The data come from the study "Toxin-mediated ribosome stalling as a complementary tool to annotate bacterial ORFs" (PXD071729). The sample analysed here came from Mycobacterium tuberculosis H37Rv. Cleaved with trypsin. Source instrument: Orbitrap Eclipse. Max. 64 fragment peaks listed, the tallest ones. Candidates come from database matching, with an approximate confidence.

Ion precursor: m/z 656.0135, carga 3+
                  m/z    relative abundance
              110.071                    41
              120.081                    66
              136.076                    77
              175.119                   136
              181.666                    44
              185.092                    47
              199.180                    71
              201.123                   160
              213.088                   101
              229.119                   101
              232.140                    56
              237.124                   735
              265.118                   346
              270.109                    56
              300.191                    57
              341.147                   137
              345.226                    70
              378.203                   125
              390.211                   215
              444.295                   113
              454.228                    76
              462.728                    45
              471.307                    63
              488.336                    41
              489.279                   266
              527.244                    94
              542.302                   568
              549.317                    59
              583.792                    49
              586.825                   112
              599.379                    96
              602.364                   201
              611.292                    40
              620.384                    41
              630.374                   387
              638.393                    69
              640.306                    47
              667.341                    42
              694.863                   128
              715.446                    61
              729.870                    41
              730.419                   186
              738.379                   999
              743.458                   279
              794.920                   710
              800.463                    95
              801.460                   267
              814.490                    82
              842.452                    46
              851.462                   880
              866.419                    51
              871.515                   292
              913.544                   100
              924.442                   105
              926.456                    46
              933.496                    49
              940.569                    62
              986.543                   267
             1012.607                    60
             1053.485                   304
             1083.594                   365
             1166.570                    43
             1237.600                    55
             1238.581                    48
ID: TYLISSEGERDNLTVLR
Estimated confidence: 0.90
Also possible: none
Mods: none; Precursor mass error: +1.0 ppm; Share of listed intensity explained: 43%; Bonds covered: 7 of 16; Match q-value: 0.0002; Protein: dTDP-glucose 4,6-dehydratase (rmlB, P9WN65); Location: 235-251; Order taken from the database: T1-Y2, S6-E7, G8-D11, N12-L16
Ions assigned: Y immonium at 136.076 | y1 at 175.119 | int. IS at 201.123 | a2 at 237.124 | b2 at 265.118 | b3 at 378.203 | y10(2+) at 586.825 | y12(2+) at 694.863 | y6 at 715.446 | y13-NH3(2+) at 729.870 | y13(2+) at 738.379 | y14(2+) at 794.920 | y15-H2O(2+) at 842.452 | y15(2+) at 851.462
Likely co-fragmented peptide: IDPDGAIWVLGR [z=2] - b2 at 229.119 | y2 at 232.140 | y3 at 345.226 | y4 at 444.295 | y5 at 630.374 | y6 at 743.458 | y7 at 814.490 | y8 at 871.515 | y9 at 986.543 | y10 at 1083.594